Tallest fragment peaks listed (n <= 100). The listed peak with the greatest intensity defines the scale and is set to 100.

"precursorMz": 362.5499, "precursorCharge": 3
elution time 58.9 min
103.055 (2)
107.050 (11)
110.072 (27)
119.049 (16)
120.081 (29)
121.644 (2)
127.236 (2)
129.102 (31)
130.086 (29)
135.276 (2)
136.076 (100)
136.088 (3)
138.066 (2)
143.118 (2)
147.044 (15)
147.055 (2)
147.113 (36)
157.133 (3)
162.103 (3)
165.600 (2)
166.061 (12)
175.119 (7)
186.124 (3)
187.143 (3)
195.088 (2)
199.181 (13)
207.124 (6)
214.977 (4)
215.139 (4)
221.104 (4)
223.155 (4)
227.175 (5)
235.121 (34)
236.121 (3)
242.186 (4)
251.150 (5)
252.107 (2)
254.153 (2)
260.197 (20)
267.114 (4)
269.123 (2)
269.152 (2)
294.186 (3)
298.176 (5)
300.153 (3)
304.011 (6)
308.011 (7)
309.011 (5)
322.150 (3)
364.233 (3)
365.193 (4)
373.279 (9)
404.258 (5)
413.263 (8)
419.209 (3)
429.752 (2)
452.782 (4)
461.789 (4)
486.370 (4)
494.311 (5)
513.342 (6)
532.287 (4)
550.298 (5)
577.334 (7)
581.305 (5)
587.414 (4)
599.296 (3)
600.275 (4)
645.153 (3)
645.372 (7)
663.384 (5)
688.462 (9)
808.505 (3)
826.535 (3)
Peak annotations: 147.11 y1; 260.20 y2; 373.28 y3; 187.14 y3++; 486.37 y4; 587.41 y5; 688.46 y6; 413.26 y7++; 461.79 y8++; 600.28 b5; 129.10 y1-H2O; 130.09 y1-NH3; 242.19 y2-H2O; 404.26 y7-H2O++; 452.78 y8-H2O++; 199.18 int. LL-CO; 207.12 int. PH-CO; 215.14 int. TL; 227.18 int. LL; 235.12 int. PH; 550.30 int. PHTTL; 663.38 int. PHTTLL; 110.07 Imm-H; 136.08 Imm-Y
Putative peptide: YPHTTLLLK 99%
Chemical formula: C52H84N12O13; Theoretical neutral mass: 1084.6281 Da; Share of listed intensity explained: 61%; Bond coverage: 8 of 8; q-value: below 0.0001; Protein match: ADP-dependent (S)-NAD(P)H-hydrate dehydratase (nnrD, A0AAI8MN23); Neutral mass: 1084.628 Da

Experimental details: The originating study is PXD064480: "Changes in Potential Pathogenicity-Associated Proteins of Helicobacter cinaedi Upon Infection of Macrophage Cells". The sample is from Helicobacter cinaedi CCUG 18818 = ATCC BAA-847. Sample conditions: strain: ATCC BAA-847. The protease used was trypsin. The instrument used was Q Exactive HF.